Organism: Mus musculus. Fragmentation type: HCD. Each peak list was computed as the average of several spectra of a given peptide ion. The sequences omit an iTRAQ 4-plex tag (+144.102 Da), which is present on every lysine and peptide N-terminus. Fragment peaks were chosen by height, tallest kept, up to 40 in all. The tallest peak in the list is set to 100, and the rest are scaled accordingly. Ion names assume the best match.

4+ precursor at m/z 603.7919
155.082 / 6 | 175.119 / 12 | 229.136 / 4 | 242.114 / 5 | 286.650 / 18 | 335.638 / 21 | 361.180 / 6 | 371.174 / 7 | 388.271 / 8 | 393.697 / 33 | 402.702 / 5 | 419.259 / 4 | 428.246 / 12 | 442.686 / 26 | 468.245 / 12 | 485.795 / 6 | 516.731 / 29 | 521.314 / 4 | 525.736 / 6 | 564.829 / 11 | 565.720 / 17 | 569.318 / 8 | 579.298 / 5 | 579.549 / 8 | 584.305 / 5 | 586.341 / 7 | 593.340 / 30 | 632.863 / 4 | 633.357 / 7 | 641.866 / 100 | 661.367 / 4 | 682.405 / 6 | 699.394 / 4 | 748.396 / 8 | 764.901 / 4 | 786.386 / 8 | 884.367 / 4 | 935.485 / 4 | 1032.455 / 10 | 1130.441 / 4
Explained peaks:
175.119 y_1 +R
586.341 y_5
485.795 y_9^2
521.314 y_10^2 +A
564.829 y_11^2 +S
593.340 y_12^2 +G
641.866 y_13^2 +P
428.246 y_13^3
764.901 y_15^2 +MD
335.638 b_4^2
884.367 b_6 +VD
442.686 b_6^2
1130.441 b_8 +MD
565.720 b_8^2
569.318 y_5-NH3
682.405 y_6-NH3
632.863 y_13-H2O^2
633.357 y_13-NH3^2
229.136 b_3-H3PO4^2
286.650 b_4-H3PO4^2
786.386 b_6-H3PO4
393.697 b_6-H3PO4^2
1032.455 b_8-H3PO4
516.731 b_8-H3PO4^2
579.298 precursor-H3PO4^4
155.082 internal PG
242.114 internal PGS
579.549 precursor-H3PO4^4 iso1
Shortlist:
1. S[+79.9663]RSDVDMDPGSATAVLGPTRR (0.50)
2. SRS[+79.9663]DVDMDPGSATAVLGPTRR (0.45)